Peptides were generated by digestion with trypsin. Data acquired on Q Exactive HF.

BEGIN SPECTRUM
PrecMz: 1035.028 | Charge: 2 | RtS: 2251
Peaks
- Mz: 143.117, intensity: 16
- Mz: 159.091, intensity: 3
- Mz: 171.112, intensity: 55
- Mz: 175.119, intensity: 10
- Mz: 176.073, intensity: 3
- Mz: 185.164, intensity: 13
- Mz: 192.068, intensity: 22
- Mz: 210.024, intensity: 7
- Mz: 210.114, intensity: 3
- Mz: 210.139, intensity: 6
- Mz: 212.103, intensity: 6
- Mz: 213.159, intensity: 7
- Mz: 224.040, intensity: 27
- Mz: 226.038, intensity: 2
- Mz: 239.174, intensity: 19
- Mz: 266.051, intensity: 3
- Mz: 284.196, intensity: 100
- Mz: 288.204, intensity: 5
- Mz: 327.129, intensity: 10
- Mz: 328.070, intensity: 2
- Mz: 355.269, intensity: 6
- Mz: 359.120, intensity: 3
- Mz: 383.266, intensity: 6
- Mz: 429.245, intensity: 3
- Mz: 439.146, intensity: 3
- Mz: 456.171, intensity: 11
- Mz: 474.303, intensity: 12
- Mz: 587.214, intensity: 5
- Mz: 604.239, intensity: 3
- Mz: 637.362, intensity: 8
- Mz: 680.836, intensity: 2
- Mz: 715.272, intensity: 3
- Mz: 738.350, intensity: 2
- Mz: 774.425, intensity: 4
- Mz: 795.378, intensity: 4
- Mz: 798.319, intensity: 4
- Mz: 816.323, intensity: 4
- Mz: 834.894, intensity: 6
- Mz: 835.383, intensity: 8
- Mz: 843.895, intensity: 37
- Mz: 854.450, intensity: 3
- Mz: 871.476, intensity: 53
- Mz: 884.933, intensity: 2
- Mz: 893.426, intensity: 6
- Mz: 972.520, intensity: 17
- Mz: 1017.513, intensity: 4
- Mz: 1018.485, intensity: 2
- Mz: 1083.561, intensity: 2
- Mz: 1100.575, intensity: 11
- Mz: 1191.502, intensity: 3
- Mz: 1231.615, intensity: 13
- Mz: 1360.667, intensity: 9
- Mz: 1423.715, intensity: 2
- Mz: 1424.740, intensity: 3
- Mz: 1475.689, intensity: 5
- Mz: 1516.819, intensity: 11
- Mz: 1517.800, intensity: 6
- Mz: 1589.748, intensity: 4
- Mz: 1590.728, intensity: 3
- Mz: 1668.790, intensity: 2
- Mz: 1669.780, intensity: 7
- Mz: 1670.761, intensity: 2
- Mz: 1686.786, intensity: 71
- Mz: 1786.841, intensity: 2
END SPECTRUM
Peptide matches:
#1 AVIVPNDEMQTPHYSVLR | 99%
Matched intensity: 78%
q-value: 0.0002
Measured neutral mass: 2068.041 Da
Order taken from the database: A1-V2, S15-V16
Marked peaks: 143.12 a2, 171.11 b2, 175.12 y1, 185.16 VI-CO internal, 212.10 PN internal, 213.16 VI internal, 284.20 b3, 288.20 y2, 327.13 PND internal, 355.27 a4, 359.12 NDE internal, 383.27 b4, 456.17 PNDE internal, 474.30 y4, 587.21 PNDEM internal, 637.36 y5, 680.84 y11^2, 715.27 PNDEMQ internal, 738.35 y12^2, 774.43 y6, 795.38 y13^2, 834.89 y14-H2O^2, 835.38 y14-NH3^2, 843.90 y14^2, 854.45 y7-NH3, 871.48 y7, 893.43 y15^2, 972.52 y8, 1083.56 y9-NH3, 1100.58 y9, 1231.62 y10, 1360.67 y11, 1475.69 y12, 1589.75 y13, 1668.79 y14-H2O, 1669.78 y14-NH3, 1686.79 y14